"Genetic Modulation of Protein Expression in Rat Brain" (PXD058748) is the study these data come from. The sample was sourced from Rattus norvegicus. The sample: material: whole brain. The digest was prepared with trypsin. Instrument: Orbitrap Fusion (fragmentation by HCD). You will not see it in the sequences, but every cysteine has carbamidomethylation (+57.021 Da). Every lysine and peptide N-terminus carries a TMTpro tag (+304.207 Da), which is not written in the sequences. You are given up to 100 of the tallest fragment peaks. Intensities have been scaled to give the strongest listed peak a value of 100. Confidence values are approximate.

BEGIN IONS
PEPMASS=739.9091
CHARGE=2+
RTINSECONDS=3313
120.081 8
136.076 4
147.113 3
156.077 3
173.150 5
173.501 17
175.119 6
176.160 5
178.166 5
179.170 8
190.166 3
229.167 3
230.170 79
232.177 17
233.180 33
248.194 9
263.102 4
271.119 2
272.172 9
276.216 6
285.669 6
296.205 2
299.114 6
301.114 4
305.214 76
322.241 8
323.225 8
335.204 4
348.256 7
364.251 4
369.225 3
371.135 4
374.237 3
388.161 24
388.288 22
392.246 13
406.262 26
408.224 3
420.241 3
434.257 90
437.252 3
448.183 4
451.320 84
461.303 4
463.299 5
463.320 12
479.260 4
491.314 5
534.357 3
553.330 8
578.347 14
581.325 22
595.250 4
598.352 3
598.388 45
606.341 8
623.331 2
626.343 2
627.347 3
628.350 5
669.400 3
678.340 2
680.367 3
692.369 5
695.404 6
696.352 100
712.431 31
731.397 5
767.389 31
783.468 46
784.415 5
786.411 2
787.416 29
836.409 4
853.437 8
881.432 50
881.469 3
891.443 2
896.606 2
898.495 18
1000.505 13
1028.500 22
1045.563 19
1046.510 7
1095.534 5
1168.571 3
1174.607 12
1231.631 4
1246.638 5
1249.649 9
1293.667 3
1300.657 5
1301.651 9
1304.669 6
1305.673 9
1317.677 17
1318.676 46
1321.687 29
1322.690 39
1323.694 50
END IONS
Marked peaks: 451.320 [y1 +K] | 598.388 [y2 +F] | 712.431 [y3 +N] | 783.468 [y4 +A] | 898.495 [y5 +D] | 1045.563 [y6 +F] | 434.257 [b1 +E] | 581.325 [b2 +F] | 696.352 [b3 +D] | 767.389 [b4 +A] | 881.432 [b5 +N] | 1028.500 [b6 +F] | 695.404 [y3-17] | 881.469 [y5-17] | 678.340 [b3-18] | 406.262 [a1] | 553.330 [a2] | 853.437 [a5] | 1000.505 [a6] | 731.397 [precursor-17^2+] | 263.102 [int FD] | 301.114 [int DAN] | 448.183 [int FDAN] | 120.081 [imm. F] | 305.214 [intact tag]
ID: EFDANFK
Match probability: 99%
PTMs: only the fixed ones; Matched intensity: 50%; Cleavages seen: 6 of 6; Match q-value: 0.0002; Source protein: Large ribosomal subunit protein mL45 (Mrpl45, A0A8I5ZTB9); Protein's organism: Rattus norvegicus; Observed mass: 1477.804 Da; Residues whose order the peaks leave open: none